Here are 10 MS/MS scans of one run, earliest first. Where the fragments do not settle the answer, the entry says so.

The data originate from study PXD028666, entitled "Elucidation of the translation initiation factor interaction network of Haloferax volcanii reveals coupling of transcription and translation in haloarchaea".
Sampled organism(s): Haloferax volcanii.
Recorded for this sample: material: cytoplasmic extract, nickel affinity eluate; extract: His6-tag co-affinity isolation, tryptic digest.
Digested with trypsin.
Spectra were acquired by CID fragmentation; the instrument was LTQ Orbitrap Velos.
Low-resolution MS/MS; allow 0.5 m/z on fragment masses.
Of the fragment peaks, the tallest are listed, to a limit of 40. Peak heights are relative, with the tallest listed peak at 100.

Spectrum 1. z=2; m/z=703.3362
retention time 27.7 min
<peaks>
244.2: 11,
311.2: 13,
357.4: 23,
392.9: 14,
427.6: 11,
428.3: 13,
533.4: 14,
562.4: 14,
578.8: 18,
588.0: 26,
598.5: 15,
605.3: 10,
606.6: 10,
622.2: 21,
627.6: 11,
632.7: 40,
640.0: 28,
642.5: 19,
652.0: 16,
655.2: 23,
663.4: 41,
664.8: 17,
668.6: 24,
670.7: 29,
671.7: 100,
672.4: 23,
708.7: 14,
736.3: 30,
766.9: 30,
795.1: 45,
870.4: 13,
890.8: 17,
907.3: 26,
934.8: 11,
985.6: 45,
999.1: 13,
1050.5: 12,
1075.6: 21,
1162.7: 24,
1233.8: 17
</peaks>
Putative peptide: SVEAERM(+15.99)DDLPK
Estimated probability: 0.90
Alternative assignments: none found
Molecular formula: C57H96N16O23S
Error: +1.7 ppm
Bonds covered: 5 of 11
From protein: Elongation factor 2 (fusA, A0A558GC71)
Position in protein: 394-405
Fragment ions: 1162.7 [b10] | 672.4 [b6] | 357.4 [y3] | 890.8 [y7] | 244.2 [y2] | 934.8 [b8]

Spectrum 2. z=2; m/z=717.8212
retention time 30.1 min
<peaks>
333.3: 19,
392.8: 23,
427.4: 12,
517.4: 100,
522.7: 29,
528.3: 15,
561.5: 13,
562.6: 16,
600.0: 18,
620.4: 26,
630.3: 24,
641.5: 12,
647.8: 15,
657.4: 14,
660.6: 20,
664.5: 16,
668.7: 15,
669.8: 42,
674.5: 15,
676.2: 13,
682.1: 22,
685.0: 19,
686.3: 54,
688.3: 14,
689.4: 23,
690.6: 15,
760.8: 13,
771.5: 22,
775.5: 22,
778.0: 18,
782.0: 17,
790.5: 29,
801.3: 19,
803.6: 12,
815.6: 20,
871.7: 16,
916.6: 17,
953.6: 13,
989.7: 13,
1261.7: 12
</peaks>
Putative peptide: LSEDDDAQEVASR
Estimated probability: 0.90
Alternative assignments: none found
Molecular formula: C56H91N17O27
Error: +0.6 ppm
Bonds covered: 3 of 12
From protein: Large ribosomal subunit protein uL23 (rpl23, A0A558GB47)
Position in protein: 67-79
Fragment ions: 689.4 [y6] | 333.3 [y3] | 657.4 [b6-H2O] | 561.5 [y5]

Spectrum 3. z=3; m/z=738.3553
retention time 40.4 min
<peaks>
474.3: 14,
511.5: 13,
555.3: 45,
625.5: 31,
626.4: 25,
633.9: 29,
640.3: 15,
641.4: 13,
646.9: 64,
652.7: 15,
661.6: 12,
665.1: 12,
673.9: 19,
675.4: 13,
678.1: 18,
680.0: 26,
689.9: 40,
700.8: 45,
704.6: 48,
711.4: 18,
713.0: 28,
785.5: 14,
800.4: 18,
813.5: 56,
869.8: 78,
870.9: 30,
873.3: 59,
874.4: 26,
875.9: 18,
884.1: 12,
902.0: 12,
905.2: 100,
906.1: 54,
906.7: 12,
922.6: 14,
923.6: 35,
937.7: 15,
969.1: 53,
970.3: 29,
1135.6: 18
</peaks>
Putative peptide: IYKALNEDGRM(+15.99)SDTELGER
Estimated probability: 0.90
Alternative assignments: none found
Molecular formula: C91H149N27O35S
Error: +0.5 ppm
Bonds covered: 7 of 18
From protein: Lrp/AsnC family transcriptional regulator (JK351_17830, A0A8T5C575)
Position in protein: 32-50
Fragment ions: 905.2 [y16(2+)] | 869.8 [y15(2+)] | 969.1 [y17(2+)] | 704.6 [y6] | 700.8 [y18(3+)] | 633.9 [y11(2+)] | 474.3 [y4] | 675.4 [a6]

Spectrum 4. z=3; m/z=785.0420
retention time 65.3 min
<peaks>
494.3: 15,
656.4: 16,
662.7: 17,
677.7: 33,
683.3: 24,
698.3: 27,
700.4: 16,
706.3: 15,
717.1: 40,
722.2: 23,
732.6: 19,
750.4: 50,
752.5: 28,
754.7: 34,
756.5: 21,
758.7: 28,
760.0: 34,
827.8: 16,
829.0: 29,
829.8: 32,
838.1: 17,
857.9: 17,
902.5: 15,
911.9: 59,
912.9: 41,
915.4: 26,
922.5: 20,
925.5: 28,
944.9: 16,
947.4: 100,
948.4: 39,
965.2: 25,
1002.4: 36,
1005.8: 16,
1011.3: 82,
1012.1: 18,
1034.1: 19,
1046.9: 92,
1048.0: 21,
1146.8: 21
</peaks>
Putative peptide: NFAQAM(+15.99)ELSQNVEDEQSLKR
Estimated probability: 0.90
Alternative assignments: none found
Molecular formula: C97H157N29O37S
Error: +1.1 ppm
Bonds covered: 6 of 19
From protein: DNA-directed RNA polymerase (FQA18_06735, A0A558GC96)
Position in protein: 479-498
Fragment ions: 947.4 [y16(2+)] | 1046.9 [y18(2+)] | 1011.3 [y17(2+)] | 911.9 [y15(2+)] | 717.1 [y12(2+)] | 829.0 [y14-H2O(2+)] | 698.3 [y18(3+)] | 838.1 [y14(2+)]

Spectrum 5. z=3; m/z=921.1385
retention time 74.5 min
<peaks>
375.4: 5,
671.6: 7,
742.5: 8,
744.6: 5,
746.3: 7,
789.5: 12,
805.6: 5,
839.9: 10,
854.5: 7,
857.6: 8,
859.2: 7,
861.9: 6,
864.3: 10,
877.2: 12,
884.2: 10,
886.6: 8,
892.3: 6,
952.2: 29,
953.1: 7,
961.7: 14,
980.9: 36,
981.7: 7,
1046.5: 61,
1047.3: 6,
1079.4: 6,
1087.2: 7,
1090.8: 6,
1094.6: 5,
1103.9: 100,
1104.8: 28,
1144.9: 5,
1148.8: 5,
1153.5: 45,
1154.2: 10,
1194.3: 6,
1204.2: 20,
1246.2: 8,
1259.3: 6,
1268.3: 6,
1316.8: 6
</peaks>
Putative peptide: LGGQTVDMGPVESSSVKKGETLADTVR
Estimated probability: 0.90
Alternative assignments: none found
Molecular formula: C115H197N33O43S
Error: -1.0 ppm
Bonds covered: 10 of 26
From protein: Aspartate carbamoyltransferase (pyrB, A0A558G866)
Position in protein: 65-91
Fragment ions: 1103.9 [y21(2+)] | 1046.5 [y20(2+)] | 1153.5 [y22(2+)] | 980.9 [y19(2+)] | 952.2 [y18(2+)] | 961.7 [y9] | 789.5 [y15(2+)] | 839.9 [y24-H2O(3+)] | 886.6 [y8-H2O] | 746.3 [y14(2+)] | 1194.3 [b24(2+)] | 892.3 [b18-H2O(2+)] | 1316.8 [y12] | 375.4 [y3]

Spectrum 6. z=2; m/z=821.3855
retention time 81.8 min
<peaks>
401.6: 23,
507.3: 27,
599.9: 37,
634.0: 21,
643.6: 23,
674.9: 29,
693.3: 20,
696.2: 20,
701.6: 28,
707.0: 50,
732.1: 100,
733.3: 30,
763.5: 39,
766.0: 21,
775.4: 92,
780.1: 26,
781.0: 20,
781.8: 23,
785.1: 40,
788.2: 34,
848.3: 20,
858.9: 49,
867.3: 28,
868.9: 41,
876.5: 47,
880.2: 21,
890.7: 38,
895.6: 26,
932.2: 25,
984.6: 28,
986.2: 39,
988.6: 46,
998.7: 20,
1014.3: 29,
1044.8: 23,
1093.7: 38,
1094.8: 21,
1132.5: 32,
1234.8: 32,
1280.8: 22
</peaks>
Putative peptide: VYARDQTSTAWSAW
Estimated probability: 0.60
Alternative assignments: none found
Fragment ions: 1093.7 [b10] | 733.3 [b6] | 1094.8 [b10 13C]

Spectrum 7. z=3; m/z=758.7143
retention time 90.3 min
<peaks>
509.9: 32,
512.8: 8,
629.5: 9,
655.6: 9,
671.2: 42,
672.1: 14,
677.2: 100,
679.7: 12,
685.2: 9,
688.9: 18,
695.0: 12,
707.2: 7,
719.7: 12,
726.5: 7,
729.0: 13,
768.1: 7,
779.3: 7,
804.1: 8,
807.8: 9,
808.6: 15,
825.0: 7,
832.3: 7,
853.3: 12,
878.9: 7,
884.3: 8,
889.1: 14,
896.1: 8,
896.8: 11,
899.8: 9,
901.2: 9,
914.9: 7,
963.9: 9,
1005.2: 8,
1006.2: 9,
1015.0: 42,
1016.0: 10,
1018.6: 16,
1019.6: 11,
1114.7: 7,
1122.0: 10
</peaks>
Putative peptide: VFPDEGGRLALTPIDADSASSR
Estimated probability: 0.80
Alternative assignments: none found
Fragment ions: 677.2 [b13(2+) or y20(3+)] | 1015.0 [y20(2+)] | 509.9 [y10(2+)] | 1018.6 [y10] | 808.6 [y8] | 1019.6 [y10 13C] | 963.9 [b19(2+)] | 884.3 [b17(2+)]

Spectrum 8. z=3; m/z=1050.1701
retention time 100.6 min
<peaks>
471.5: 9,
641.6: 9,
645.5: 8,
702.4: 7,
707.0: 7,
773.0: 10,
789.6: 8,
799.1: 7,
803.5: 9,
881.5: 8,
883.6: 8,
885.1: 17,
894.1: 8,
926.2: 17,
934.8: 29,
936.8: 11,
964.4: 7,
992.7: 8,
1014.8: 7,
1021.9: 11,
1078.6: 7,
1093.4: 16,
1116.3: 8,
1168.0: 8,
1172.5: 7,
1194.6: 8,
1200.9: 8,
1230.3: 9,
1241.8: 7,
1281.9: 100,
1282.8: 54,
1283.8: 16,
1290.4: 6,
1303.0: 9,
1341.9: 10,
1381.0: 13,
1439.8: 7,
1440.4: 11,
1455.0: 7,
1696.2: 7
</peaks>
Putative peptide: SLEKNPM(+15.99)YVYNVGQEVPFTFSGSSAGAPR
Estimated probability: 0.90
Alternative assignments: none found
Molecular formula: C140H210N36O45S
Error: -2.8 ppm
Bonds covered: 10 of 28
Fragment ions: 1281.9 [y13] | 1282.8 [y13 13C] | 934.8 [b16(2+)] | 885.1 [b15(2+)] | 1381.0 [y14] | 936.8 [y10] | 641.6 [y13(2+) or a6] | 471.5 [y5] | 645.5 [y7] | 789.6 [y9] | 1241.8 [b10] | 702.4 [y8] | 1455.0 [b12] | 1078.6 [b9]

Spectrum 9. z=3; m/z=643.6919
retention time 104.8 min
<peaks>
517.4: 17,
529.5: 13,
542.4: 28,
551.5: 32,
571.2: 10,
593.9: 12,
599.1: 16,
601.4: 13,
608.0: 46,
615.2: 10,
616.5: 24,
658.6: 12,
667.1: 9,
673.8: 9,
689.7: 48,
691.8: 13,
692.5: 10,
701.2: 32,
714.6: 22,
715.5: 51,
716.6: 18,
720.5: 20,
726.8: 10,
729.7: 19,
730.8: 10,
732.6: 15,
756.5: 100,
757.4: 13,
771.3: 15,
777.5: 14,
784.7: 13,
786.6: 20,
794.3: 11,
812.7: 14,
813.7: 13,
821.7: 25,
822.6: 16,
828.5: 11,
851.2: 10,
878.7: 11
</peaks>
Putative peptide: M(+15.99)RIALLGGTGDIGEGLALR
Estimated probability: 0.99
Alternative assignments: none found
Molecular formula: C82H145N25O26S
Error: +1.3 ppm
Bonds covered: 7 of 18
From protein: NADPH-dependent F420 reductase (npdG, A0A558GCE4)
Position in protein: 1-19
Fragment ions: 715.5 [y7] | 608.0 [b12(2+)] | 551.5 [y11(2+) or b11(2+)] | 701.2 [b14(2+)] | 821.7 [b17(2+)] | 714.6 [b6] | 729.7 [b15(2+)] | 716.6 [y7 13C] | 601.4 [b5] | 529.5 [y5] | 658.6 [y6] | 828.5 [y8 or b8]

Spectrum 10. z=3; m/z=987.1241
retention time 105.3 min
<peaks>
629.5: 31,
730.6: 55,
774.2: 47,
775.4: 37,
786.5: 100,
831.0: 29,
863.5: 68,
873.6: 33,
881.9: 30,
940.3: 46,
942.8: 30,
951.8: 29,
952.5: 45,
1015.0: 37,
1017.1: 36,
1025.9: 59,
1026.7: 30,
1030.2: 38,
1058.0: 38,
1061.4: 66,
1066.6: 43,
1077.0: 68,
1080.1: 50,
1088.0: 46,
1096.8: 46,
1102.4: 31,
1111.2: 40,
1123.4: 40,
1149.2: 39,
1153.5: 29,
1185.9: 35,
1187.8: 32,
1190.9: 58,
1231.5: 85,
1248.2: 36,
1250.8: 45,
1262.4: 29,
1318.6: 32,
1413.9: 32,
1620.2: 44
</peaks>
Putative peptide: IVDTAETFDEEYPYVDAGASGPLGTDAR
Estimated probability: 0.90
Alternative assignments: none found
Molecular formula: C129H191N31O49
Error: +3.3 ppm
Bonds covered: 7 of 27
Fragment ions: 786.5 [y8] | 730.6 [b7] | 774.2 [y16(2+)] | 1088.0 [b20(2+)] | 1250.8 [b11] | 873.6 [y9] | 1187.8 [y13] | 1413.9 [b12] | 629.5 [b6]